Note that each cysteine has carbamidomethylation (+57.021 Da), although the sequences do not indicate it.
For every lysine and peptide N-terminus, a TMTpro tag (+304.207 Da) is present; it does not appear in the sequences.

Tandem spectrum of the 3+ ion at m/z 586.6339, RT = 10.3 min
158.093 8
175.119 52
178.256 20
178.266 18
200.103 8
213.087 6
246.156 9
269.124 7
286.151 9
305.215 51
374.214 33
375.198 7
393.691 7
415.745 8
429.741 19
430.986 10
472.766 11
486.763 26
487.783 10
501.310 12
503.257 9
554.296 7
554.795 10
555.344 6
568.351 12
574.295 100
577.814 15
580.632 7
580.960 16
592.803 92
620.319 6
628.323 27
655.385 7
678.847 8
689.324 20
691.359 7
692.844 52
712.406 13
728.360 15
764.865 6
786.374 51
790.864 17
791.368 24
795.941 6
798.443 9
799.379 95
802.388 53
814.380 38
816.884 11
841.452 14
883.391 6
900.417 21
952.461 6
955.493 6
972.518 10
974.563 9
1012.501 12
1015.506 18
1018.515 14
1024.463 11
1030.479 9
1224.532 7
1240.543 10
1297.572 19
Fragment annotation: y1+ = 175.119 | y3+ = 374.214 | y4+ = 503.257 | y5+ = 574.295 | y6+ = 689.324 | y7+ = 786.374 | y7++ = 393.691 | y8+ = 900.417 | y13+ = 1297.572 | b6++ = 429.741 | b7+ = 972.518 | b7++ = 486.763 | b9++ = 592.803 | b10++ = 628.323 | b11++ = 692.844 | b12++ = 728.360 | y1-NH3+ = 158.093 | y2-NH3+ = 286.151 | y8-NH3+ = 883.391 | b2-NH3+ = 501.310 | b4-NH3+ = 655.385 | b5-NH3+ = 712.406 | b6-NH3+ = 841.452 | b7-NH3+ = 955.493 | precursor-H2O+++ = 580.632 | precursor-NH3+++ = 580.960 | internal AQ = 200.103 | internal PD = 213.087 | internal GPGG = 269.124 | whole tag = 305.215
Match: RGPGGENPDAEAQR
P(correct): 99%
PTMs: only the fixed ones
Formula: C65[13C]7H117N23[15N]2O26
Calculated monoisotopic mass: 1756.8777 Da
Matched intensity: 58%
Cleavages seen: 9 of 13
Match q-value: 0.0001
Protein: Proline rich basic protein 1 (Prob1, A0A087WR45)
Position in protein: 749-762
Neutral mass: 1756.880 Da

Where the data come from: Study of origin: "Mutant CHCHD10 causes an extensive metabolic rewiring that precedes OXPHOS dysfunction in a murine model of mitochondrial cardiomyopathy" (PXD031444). organism=Mus musculus. The proteins underwent trypsin digestion. Recorded with HCD fragmentation (instrument: Orbitrap Fusion Lumos).